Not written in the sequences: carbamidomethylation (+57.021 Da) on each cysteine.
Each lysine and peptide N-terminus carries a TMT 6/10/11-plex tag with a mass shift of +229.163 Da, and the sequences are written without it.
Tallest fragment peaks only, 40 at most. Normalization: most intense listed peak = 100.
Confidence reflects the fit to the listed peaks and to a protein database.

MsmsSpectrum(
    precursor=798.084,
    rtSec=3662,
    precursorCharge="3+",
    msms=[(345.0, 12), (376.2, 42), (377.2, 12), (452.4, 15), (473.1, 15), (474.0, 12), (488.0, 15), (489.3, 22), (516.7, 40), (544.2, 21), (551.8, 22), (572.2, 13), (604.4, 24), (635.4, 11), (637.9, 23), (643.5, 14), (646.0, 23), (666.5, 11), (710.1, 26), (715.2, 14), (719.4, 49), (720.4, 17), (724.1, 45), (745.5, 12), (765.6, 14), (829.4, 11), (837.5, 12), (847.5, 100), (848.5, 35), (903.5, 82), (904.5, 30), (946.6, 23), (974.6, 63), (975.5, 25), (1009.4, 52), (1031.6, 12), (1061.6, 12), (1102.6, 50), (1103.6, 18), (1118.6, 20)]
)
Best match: VFDQAIAGAN(deam)GGDVGADDLK, probability 90%
PTMs: deamidation on N10 | Molecular formula: C98[13C]8H168N24[15N]2O36 | Theoretical neutral mass: 2391.2324 Da | Cleavages seen: 11 of 19 | From protein: AAA+ ATPase domain-containing protein (PECAL_3P11740, A0A8J2WWG8) | Residues whose order the peaks leave open: V1-I6, N10-G11, G15-D17
Fragment ions: 376.2 is y1; 377.2 is y1 M+1; 488.0 is b7^2; 489.3 is y2; 604.4 is y3; 637.9 is b11^2; 646.0 is y11^2; 666.5 is b12^2; 710.1 is y13^2; 719.4 is y4 or b4; 724.1 is b13^2; 745.5 is y14^2; 829.4 is y6-H2O; 837.5 is y16^2 or b16^2; 847.5 is y6; 848.5 is y6 M+1; 903.5 is b6; 904.5 is b6 M+1; 946.6 is y7; 974.6 is b7; 975.5 is b7 M+1; 1009.4 is b19^2; 1031.6 is b8; 1061.6 is y8; 1102.6 is b9; 1103.6 is b9 M+1; 1118.6 is y9

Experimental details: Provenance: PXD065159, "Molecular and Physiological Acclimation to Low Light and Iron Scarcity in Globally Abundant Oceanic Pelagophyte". Species sampled: Pelagomonas calceolata. Sample details: strain: CCMP1756; material: cells; medium: Aquil synthetic seawater; mixed conditions: iron replete, deplete and resupply at high and low light, day and night, plus pooled reference; fraction: 4. Protease used: trypsin. The spectra come from LTQ Orbitrap Velos, and fragmentation was by CID. MS2 resolution: low (0.5 m/z tolerance).